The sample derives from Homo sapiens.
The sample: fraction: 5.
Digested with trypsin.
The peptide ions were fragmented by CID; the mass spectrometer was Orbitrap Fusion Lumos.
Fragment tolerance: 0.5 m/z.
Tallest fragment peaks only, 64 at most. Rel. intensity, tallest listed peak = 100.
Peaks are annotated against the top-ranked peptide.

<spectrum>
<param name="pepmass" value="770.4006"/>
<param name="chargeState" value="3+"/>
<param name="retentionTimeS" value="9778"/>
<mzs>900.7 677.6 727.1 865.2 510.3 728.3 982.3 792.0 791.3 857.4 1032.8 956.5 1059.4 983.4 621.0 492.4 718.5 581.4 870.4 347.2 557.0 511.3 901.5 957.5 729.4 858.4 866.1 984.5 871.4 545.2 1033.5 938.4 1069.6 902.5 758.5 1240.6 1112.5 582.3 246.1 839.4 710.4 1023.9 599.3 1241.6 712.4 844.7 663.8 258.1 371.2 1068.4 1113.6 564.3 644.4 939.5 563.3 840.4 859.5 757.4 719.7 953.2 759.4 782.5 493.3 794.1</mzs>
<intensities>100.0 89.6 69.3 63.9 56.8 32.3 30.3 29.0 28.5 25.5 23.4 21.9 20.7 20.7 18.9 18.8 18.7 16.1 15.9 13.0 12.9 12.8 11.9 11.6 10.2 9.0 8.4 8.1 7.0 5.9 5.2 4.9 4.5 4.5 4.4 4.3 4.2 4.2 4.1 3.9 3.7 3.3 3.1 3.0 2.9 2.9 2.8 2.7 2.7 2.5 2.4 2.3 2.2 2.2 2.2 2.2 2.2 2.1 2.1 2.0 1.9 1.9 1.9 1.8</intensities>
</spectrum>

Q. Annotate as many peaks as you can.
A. y2 = 246.1 | y3 = 347.2 | y4 = 510.3 | y5 = 581.4 | y7 = 857.4 | y8 = 956.5 | y9 = 1069.6 | y10++ = 599.3 | y11++ = 663.8 | b3 = 545.2 | b5 = 757.4 | b6 = 870.4 | b8 = 1112.5 | b8++ = 557.0 | b9 = 1240.6 | b9++ = 621.0 | b10++ = 677.6 | b11++ = 727.1 | b12++ = 791.3 | b13++ = 865.2 | b14++ = 900.7 | b15++ = 982.3 | b16++ = 1032.8 | y5-H2O = 563.3 | y5-NH3 = 564.3 | y6-H2O = 710.4 | y7-H2O = 839.4 | b7++ or y4-H2O = 492.4 | y4 13C = 511.3 | y5 13C = 582.3 | y7 13C = 858.4 | b6 13C = 871.4 | y8 13C = 957.5 | b8 13C = 1113.6 | b9 13C = 1241.6

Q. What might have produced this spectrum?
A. {"(tmt)-DAEPDIIEQLVEFAYTAR": 0.99}

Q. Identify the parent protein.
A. Kelch-like protein 7 (KLHL7, Q8IXQ5), residues 89 to 106.

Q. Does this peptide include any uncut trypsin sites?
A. No.